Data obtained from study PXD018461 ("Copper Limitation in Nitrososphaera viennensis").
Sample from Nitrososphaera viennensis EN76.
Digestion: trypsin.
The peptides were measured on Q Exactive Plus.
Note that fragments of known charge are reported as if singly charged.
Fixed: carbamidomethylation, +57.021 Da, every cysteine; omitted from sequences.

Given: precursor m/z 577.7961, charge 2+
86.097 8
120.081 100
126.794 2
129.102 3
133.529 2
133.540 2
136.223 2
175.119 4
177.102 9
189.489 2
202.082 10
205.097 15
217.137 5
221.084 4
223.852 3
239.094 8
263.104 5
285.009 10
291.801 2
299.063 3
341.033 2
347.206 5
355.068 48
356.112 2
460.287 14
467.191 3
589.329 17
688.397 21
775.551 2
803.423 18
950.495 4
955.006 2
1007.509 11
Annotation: 86.097 (L/I immonium); 120.081 (F immonium); 175.119 (y1); 177.102 (a2); 205.097 (b2); 263.104 (internal FD); 347.206 (y3); 460.287 (y4); 467.191 (b4); 589.329 (y5); 688.397 (y6); 803.423 (y7); 950.495 (y8); 1007.509 (y9)
Leading candidate: FGFDVELATR (99%)
Formula: C53H79N13O16; Backbone bonds with an ion: 8 of 9; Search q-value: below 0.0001; Protein match: PfkB family carbohydrate kinase (NVIE_005540, A0A060HDE7); Protein positions: 39-48; Species: Nitrososphaera viennensis; Neutral mass: 1153.578 Da